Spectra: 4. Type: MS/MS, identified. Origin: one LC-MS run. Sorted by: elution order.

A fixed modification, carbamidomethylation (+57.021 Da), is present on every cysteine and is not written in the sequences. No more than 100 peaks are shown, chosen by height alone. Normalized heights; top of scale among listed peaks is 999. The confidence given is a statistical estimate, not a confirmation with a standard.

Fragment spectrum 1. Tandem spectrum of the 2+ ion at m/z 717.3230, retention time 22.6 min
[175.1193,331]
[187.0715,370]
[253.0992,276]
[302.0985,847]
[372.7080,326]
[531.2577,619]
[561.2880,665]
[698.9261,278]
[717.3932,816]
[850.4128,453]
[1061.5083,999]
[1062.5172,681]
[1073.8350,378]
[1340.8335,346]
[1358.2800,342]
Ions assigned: 561.29 (y5), 850.41 (y8 +TTS), 1061.51 (y10 +PN), 531.26 (y10²⁺), 187.07 (b2 +GE), 302.10 (b3 +D), 1062.52 (y10+i)
Candidates, best first:
- GEDAPNTTSPSTEK (90%)

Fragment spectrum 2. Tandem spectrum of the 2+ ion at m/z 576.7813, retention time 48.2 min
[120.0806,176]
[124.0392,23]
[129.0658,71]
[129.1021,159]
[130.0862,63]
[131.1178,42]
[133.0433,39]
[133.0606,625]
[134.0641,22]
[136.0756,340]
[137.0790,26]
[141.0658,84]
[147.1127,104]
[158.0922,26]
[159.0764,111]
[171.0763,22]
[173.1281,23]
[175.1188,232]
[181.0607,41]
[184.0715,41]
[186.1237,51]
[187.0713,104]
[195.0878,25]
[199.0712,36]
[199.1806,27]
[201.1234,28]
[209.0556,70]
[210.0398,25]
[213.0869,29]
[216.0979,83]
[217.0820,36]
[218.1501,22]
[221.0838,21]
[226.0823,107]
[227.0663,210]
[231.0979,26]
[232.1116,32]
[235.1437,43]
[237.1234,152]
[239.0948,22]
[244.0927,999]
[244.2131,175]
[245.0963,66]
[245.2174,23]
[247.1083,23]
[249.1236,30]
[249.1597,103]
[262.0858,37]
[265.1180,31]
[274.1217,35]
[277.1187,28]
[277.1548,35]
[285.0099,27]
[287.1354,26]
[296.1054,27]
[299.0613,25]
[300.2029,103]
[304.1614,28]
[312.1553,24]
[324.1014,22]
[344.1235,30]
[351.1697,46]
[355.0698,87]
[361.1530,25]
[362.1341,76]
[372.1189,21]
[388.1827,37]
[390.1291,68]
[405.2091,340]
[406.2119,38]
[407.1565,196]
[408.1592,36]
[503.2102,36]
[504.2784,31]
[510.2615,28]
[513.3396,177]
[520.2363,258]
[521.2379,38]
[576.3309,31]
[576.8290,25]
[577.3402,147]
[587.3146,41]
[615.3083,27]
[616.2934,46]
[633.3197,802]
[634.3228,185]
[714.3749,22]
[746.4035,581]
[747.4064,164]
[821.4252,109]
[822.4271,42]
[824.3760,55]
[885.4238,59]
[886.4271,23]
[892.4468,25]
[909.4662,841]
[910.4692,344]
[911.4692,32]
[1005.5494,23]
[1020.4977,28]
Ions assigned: 175.12 (y1 +R), 304.16 (y2 +E), 405.21 (y3 +T), 746.40 (y6 +ILD), 909.47 (y7 +Y), 244.09 (b2 +DQ), 407.16 (b3 +Y), 520.24 (b4 +I), 633.32 (b5 +L), 158.09 (y1-NH3), 287.14 (y2-NH3), 388.18 (y3-NH3), 892.45 (y7-NH3), 1020.50 (y8-NH3), 510.26 (y8-H2O²⁺), 226.08 (b2-H2O), 227.07 (b2-NH3), 390.13 (b3-NH3), 503.21 (b4-NH3), 615.31 (b5-H2O), 616.29 (b5-NH3), 216.10 (a2), 199.07 (internal-DT-H2O), 213.09 (internal-TE-H2O), 217.08 (internal-DT), 231.10 (internal-TE), 249.16 (internal-YI-CO), 277.15 (internal-YI), 136.08 (Imm-Y), 137.08 (Imm-Y+i), 245.10 (b2+i), 406.21 (y3+i), 408.16 (b3+i), 521.24 (b4+i), 634.32 (b5+i), 747.41 (y6+i), 910.47 (y7+i), 911.47 (y7+2i)
Candidates, best first:
- DQYILDTER (99%)

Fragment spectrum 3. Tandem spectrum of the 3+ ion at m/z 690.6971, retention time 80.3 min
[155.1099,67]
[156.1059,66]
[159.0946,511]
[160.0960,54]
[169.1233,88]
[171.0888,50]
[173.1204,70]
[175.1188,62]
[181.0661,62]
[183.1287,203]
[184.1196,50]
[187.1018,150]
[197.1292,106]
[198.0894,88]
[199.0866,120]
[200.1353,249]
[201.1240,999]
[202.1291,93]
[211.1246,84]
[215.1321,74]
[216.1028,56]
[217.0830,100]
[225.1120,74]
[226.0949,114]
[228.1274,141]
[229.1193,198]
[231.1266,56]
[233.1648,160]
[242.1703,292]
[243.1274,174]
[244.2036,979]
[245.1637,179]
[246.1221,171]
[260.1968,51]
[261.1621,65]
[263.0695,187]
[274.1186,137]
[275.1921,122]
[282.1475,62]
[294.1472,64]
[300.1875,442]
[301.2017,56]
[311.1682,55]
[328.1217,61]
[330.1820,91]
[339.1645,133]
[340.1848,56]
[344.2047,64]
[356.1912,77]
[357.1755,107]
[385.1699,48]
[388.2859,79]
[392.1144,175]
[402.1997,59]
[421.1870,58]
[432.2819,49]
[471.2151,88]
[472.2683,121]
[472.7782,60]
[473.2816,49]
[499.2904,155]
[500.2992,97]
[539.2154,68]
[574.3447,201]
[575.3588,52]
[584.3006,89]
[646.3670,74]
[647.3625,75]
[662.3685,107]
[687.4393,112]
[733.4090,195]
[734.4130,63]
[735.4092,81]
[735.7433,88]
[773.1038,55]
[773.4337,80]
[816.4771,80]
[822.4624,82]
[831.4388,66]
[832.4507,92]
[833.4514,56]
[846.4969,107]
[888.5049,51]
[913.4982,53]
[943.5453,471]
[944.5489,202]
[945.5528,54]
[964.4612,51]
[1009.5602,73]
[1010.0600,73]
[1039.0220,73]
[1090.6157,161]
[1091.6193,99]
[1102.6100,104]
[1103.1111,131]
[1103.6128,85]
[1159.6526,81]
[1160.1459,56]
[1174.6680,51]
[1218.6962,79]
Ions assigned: 260.20 (y2 +LK), 432.28 (y4 +TA), 662.37 (y6 +TE), 733.41 (y7 +A), 846.50 (y8 +L), 943.55 (y9 +P), 472.27 (y9²⁺), 1090.62 (y10 +F), 1218.70 (y11 +K), 263.07 (b2 +M[Oxidation]D), 392.11 (b3 +E), 734.41 (y7+i), 944.55 (y9+i), 945.55 (y9+2i), 1091.62 (y10+i)
Candidates, best first:
- M[Oxidation]DEFSIIKFPLATETALK (90%)

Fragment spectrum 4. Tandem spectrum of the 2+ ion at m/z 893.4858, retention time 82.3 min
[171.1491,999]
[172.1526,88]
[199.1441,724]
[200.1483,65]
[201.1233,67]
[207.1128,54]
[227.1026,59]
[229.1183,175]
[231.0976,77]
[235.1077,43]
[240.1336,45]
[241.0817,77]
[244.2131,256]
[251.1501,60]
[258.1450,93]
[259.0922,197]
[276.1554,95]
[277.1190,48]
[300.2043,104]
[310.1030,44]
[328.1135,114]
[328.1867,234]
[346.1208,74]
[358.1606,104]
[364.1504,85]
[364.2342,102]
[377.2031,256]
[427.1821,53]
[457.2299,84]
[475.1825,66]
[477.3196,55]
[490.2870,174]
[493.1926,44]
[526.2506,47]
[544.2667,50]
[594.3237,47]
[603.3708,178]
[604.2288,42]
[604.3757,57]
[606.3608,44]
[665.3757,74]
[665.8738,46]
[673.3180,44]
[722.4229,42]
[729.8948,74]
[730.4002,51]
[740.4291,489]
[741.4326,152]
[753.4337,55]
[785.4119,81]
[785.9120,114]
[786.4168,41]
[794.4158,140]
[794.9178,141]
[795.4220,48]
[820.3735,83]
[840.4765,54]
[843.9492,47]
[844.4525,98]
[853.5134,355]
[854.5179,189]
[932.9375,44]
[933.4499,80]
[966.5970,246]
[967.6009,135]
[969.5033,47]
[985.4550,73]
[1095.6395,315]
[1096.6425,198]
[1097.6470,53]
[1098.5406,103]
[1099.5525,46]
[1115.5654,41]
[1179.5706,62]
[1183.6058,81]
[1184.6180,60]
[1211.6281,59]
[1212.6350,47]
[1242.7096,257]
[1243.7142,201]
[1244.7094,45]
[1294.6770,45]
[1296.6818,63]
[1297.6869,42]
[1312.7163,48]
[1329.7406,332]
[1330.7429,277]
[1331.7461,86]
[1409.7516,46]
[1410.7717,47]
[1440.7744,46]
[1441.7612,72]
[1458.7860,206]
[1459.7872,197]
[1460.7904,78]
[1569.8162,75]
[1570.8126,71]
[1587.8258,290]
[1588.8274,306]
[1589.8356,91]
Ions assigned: 276.16 (y2 +EK), 377.20 (y3 +T), 490.29 (y4 +L), 603.37 (y5 +L), 740.43 (y6 +H), 853.51 (y7 +I), 966.60 (y8 +I), 1095.64 (y9 +E), 1242.71 (y10 +F), 1329.74 (y11 +S), 665.38 (y11²⁺), 1458.79 (y12 +E), 729.89 (y12²⁺), 1587.83 (y13 +E), 794.42 (y13²⁺), 843.95 (y14²⁺ +V), 199.14 (b2 +VV), 328.19 (b3 +E), 457.23 (b4 +E), 544.27 (b5 +S), 820.37 (b7 +FE), 933.45 (b8 +I), 1183.61 (b10 +IH), 1296.68 (b11 +L), 258.15 (y2-H2O), 722.42 (y6-H2O), 1312.72 (y11-NH3), 1440.77 (y12-H2O), 1441.76 (y12-NH3), 1569.82 (y13-H2O), 785.41 (y13-H2O²⁺), 526.25 (b5-H2O), 673.32 (b6-H2O), 171.15 (a2), 201.12 (internal-VE-CO), 207.11 (internal-SF-CO), 229.12 (internal-VE), 231.10 (internal-TE), 235.11 (internal-SF), 241.08 (internal-EE-H2O), 251.15 (internal-IH), 259.09 (internal-EE), 277.12 (internal-FE), 358.16 (internal-VEE), 364.15 (internal-ESF), 364.23 (internal-IIH), 477.32 (internal-IIHL), 493.19 (internal-EESF), 172.15 (a2+i), 200.15 (b2+i), 604.38 (y5+i), 665.87 (y11²⁺+i), 730.40 (y12²⁺+i), 741.43 (y6+i), 785.91 (y13-H2O²⁺+i), 786.42 (y13-H2O²⁺+2i), 794.92 (y13²⁺+i), 795.42 (y13²⁺+2i), 854.52 (y7+i), 967.60 (y8+i), 1096.64 (y9+i), 1097.65 (y9+2i), 1184.62 (b10+i), 1243.71 (y10+i), 1244.71 (y10+2i), 1297.69 (b11+i), 1330.74 (y11+i), 1331.75 (y11+2i), 1459.79 (y12+i), 1460.79 (y12+2i), 1570.81 (y13-H2O+i), 1588.83 (y13+i), 1589.84 (y13+2i)
Candidates, best first:
- VVEESFEIIHLLTEK (99%)

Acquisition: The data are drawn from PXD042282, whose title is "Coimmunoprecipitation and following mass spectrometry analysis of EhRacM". Sample origin: Entamoeba histolytica HM-1:IMSS. Sample conditions: strain: HM-1:IMSS; material: trophozoites; genotype: empty vector (pEhEx-HA mock); treatment: DSP crosslinking; medium: BIS medium; extract: anti-HA co-immunoprecipitation eluate. Digest: trypsin. Instrument | Orbitrap Fusion Lumos.